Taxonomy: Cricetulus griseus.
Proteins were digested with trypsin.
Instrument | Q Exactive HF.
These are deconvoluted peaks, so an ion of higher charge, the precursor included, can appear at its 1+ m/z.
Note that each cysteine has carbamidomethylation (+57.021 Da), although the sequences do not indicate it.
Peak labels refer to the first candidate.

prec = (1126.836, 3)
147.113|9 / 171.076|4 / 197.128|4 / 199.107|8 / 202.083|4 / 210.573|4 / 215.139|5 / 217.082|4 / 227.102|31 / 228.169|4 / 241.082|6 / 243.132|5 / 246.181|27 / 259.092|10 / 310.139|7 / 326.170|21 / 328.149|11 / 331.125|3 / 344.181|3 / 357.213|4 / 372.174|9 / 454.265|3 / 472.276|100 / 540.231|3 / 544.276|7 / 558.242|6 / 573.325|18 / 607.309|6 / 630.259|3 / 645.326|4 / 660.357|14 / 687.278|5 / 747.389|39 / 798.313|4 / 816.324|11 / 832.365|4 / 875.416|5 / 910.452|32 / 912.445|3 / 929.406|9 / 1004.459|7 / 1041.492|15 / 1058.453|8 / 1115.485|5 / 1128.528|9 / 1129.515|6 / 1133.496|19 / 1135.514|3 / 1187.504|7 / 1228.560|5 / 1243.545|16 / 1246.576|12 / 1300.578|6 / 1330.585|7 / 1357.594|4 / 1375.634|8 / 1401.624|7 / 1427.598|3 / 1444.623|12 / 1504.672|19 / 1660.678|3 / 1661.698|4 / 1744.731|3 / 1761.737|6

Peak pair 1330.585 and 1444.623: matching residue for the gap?
A residue mass of 114.043, that of asparagine (N), matches the observed gap of 114.038.

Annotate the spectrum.
147.113: y1+, 246.181: y2+, 472.276: y4+, 573.325: y5+, 660.357: y6+, 747.389: y7+, 910.452: y8+, 1041.492: y9+, 1128.528: y10+, 1243.545: y11+, 1330.585: y12+, 1444.623: y13+, 1761.737: y16+, 544.276: b5+, 645.326: b6+, 875.416: b8+, 1004.459: b9+, 1133.496: b10+, 1246.576: b11+, 1375.634: b12+, 1504.672: b13+, 228.169: y2-H2O+, 357.213: y3-H2O+, 454.265: y4-H2O+, 1427.598: y13-NH3+, 1744.731: y16-NH3+, 929.406: y17-NH3++, 1058.453: y19-NH3++, 1115.485: b10-H2O+, 1228.560: b11-H2O+, 197.128: internal IT-H2O, 199.107: internal TP, 202.083: internal NS, 215.139: internal IT, 217.082: internal SE, 227.102: internal PE, 241.082: internal EE-H2O, 243.132: internal EL, 259.092: internal EE, 310.139: internal PET-H2O, 326.170: internal PEV, 328.149: internal PET, 331.125: internal SEN, 344.181: internal EIT, 372.174: internal EEL, 558.242: internal PETTE

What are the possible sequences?
* IGFPETTEEELEEITSENSDSMYSSTPEVK, probability 99%

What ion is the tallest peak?
m/z 472.276 = y4+; the last 4 residues (PEVK), charge 1+.

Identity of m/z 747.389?
Ion y7+ is the peak at m/z 747.389: the last 7 residues (SSTPEVK), charge 1+.